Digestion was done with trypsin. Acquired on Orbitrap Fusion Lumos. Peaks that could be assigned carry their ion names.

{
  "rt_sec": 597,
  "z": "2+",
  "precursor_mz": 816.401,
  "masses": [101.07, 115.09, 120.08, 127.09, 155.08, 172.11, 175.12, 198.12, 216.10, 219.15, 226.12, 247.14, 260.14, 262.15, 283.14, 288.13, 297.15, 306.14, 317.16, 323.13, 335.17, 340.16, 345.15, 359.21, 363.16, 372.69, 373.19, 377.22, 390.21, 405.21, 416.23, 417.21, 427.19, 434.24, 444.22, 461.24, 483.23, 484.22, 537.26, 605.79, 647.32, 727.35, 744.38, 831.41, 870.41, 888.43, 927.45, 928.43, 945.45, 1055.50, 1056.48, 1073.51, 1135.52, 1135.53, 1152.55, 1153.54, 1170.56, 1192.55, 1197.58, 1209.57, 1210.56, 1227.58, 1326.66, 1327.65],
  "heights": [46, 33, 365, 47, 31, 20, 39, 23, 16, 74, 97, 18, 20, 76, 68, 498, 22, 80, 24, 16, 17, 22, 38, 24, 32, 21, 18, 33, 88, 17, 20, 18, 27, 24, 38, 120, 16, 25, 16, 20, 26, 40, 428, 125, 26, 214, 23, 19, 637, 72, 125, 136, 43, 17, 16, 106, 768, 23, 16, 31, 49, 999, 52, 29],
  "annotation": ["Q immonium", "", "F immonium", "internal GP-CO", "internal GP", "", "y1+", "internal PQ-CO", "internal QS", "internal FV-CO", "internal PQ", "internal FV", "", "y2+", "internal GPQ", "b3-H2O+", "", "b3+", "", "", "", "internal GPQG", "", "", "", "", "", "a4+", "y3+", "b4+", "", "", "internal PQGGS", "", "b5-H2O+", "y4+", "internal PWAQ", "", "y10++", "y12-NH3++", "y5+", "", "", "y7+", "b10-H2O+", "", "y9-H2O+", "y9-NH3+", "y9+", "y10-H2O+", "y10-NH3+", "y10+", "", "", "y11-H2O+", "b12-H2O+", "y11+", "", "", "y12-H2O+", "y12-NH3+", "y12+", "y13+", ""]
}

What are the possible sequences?
GTFVGPQGGSPWAQSR 0.99

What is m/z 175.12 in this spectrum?
What appears at m/z 175.12 is y1+, namely the last residue (R), charge 1+.

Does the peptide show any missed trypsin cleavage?
Zero missed sites.

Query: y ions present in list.
y1, y2, y3, y4, y5, y7, y9, y10, y11, y12 and y13.

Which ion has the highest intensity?
The peak at m/z 1227.58 comes from y12+, that is, the last 12 residues (GPQGGSPWAQSR), charge 1+.